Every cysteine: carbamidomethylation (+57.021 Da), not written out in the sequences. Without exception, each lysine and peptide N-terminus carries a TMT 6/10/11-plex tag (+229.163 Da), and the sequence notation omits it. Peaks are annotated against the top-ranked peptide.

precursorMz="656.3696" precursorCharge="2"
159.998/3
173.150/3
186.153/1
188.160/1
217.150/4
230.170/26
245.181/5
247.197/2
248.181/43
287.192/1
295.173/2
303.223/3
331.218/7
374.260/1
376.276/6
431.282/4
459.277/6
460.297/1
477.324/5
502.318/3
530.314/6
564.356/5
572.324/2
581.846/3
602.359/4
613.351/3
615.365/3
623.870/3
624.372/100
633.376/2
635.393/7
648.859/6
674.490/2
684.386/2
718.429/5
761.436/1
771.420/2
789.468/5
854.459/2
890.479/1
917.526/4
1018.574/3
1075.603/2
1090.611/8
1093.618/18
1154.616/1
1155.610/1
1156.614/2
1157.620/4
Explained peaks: intact tag = 230.170, a1 = 303.223, b1 = 331.218, y1 = 376.276, a2 = 431.282, b2 = 459.277, y2-NH3 = 460.297, y2 = 477.324, a3 = 502.318, b3 = 530.314, y3 = 564.356, b4-CH4SO = 613.351, parent-CH4SO^2 = 624.372, y4 = 635.393, b5-CH4SO = 684.386, y5-CH4SO = 718.429, b6-CH4SO = 771.420, y6-CH4SO = 789.468, y7-CH4SO = 917.526
Ranking: {"TQAM(+15.99)ASTK": "99%"}
Modifications: oxidation on M4
Chemical formula: C49[13C]8H100N12[15N]2O18S
Precursor mass error: -1.8 ppm
Matched intensity: 60%
Cleavages seen: 7 of 7
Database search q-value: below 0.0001

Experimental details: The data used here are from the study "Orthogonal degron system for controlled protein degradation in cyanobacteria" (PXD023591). The biological source of the sample is Synechococcus elongatus PCC 7942 = FACHB-805. The study installs and optimizes an orthogonal degron system for inducible, controlled protein degradation in the cyanobacterium Synechococcus elongatus PCC 7942. Proteome-wide effects were assessed by TMT-labelled quantitative proteomics comparing uninduced cultures with cultures induced for 2 h and 4 h, three replicates each, all multiplexed in one run. Sample details: strain: PCC 7942; method: TMT labelling, nanoLC-MS/MS Q Exactive HF-X, HCD DDA; mixed conditions: uninduced, 2 h induced, 4 h induced degron system (3 replicates each). The protease used was trypsin.